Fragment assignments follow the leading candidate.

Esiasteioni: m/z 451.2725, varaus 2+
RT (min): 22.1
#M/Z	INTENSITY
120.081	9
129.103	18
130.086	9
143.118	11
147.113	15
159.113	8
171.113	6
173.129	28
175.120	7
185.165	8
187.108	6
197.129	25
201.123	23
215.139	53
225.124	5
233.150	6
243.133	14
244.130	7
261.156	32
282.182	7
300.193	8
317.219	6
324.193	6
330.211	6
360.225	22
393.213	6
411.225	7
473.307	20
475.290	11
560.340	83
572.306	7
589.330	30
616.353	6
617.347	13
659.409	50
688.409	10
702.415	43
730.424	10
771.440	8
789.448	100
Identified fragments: 147.113 [y1 +K], 261.156 [y2 +N], 360.225 [y3 +V], 473.307 [y4 +L], 560.340 [y5 +S], 659.409 [y6 +V], 330.211 [y6++], 243.133 [b2 +EI], 129.103 [y1-H2O], 130.086 [y1-NH3], 244.130 [y2-NH3], 225.124 [b2-H2O], 324.193 [b3-H2O], 411.225 [b4-H2O], 215.139 [a2], 159.113 [internal VS-CO], 173.129 [internal SL-CO], 187.108 [internal VS], 201.123 [internal SL], 282.182 [internal IVS-H2O], 300.193 [internal IVS]
Leading candidate: EIVSLVNK
Conf.: high
Mods: none
Elemental formula: C40H72N10O13
Theoretical neutral mass: 900.5280 Da
Mass error: +2.7 ppm
Bonds covered: 6 of 7
Source protein: Uncharacterized conserved protein UCP033563 (Celly_3278, F0RF78)
Location: 355-362
Protein's organism: Cellulophaga lytica
Observed mass: 900.530 Da
Residues the ladder does not order: E1-I2

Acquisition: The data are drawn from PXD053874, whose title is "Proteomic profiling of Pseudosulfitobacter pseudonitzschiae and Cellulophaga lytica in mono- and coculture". The study covers Cellulophaga lytica and Pseudosulfitobacter pseudonitzschiae. Sample conditions: material: cells from agar colonies; medium: RMAR agar (1.2% agar). Proteolytic enzyme: trypsin. Fragmentation: HCD; instrument: Orbitrap Exploris 480.